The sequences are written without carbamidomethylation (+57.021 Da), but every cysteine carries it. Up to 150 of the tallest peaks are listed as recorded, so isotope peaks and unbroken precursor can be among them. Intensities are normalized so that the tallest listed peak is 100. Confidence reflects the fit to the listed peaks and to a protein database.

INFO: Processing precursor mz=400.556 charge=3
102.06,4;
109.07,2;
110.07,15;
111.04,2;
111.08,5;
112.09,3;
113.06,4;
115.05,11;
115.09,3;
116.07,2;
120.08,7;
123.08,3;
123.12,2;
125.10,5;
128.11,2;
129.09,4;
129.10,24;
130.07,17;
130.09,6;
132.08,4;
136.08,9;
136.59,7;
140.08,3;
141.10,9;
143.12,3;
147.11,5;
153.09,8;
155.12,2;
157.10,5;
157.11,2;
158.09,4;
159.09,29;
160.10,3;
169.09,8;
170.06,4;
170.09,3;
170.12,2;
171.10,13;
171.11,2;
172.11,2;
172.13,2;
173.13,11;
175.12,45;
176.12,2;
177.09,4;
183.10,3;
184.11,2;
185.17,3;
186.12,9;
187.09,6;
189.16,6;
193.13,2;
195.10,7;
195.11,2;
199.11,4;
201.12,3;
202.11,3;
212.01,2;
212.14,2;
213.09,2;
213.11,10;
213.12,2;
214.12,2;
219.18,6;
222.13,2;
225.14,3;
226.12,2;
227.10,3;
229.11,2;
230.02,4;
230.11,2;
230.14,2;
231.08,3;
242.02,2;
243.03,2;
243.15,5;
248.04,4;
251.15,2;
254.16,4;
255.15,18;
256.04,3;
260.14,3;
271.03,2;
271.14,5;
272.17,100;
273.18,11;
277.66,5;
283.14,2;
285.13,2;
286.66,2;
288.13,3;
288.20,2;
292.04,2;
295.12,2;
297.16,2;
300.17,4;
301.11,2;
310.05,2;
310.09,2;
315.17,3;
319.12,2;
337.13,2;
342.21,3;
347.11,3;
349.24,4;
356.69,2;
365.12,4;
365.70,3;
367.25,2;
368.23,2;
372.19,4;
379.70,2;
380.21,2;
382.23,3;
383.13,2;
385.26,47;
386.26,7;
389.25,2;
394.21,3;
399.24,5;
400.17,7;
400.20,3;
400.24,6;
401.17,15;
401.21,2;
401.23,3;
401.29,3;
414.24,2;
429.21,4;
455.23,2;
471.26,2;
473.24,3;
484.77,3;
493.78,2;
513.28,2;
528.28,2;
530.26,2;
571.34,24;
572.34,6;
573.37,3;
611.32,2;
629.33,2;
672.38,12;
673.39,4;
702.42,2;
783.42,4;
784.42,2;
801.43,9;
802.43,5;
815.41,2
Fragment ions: y1 (175.12), y2 (272.17), y2(2+) (136.59), y3 (385.26), y3(2+) (193.13), y4 (571.34), y5 (672.38), y6 (801.43), b2 (157.10), b4 (528.28), b5 (629.33), b5(2+) (315.17), b6 (815.41), y1-18 (157.11), y1-17 (158.09), y2-18 (254.16), y2-17 (255.15), y3-18 (367.25), y3-17 (368.23), y4-17(2+) (277.66), y6-18 (783.42), b5-18 (611.32), a2 (129.10), internal-TW-28 (260.14), internal-TW (288.13), internal-GK[GG] (300.17), internal-K[GG]E (372.19), internal-GK[GG]E (429.21), internal-K[GG]ET-18 (455.23), internal-K[GG]ET (473.24), internal-GK[GG]ET (530.26), immonium E (102.06), immonium R-17 (112.09), immonium W (159.09), immonium W iso1 (160.10), y1 iso1 (176.12), y2 iso1 (273.18), y3 iso1 (386.26), y4 iso1 (572.34), y5 iso1 (673.39), y6-18 iso1 (784.42), y6 iso1 (802.43)
Sequences that fit:
1. VGK[GG]ETWLPR (confidence 99%)
Elemental formula: C54H86N16O15 | Theoretical neutral mass: 1198.6459 Da | Cleavages seen: 7 of 8 | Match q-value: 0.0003

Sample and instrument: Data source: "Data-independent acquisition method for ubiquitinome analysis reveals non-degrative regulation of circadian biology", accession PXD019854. The biological source of the sample is Homo sapiens. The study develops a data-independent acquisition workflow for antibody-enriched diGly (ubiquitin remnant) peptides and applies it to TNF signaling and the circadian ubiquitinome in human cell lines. Lysis in SDC buffer, reduction/alkylation, trypsin/LysC digestion; basic reversed-phase fractionation into 96 fractions concatenated into pools; K-ε-GG antibody diGly enrichment; nanoLC (50 cm C18) on Q Exactive HF-X, DDA Top12 HCD for library. Sample conditions: strain: U2OS; material: cells; treatment: MG132 (proteasome inhibitor); dose: 10 µM; time: 4 h; medium: DMEM with 10% fetal bovine serum; extract: diGly (K-ε-GG) antibody enrichment; fraction: pool P2. The digesting enzyme was trypsin. Fragment ions were generated by HCD.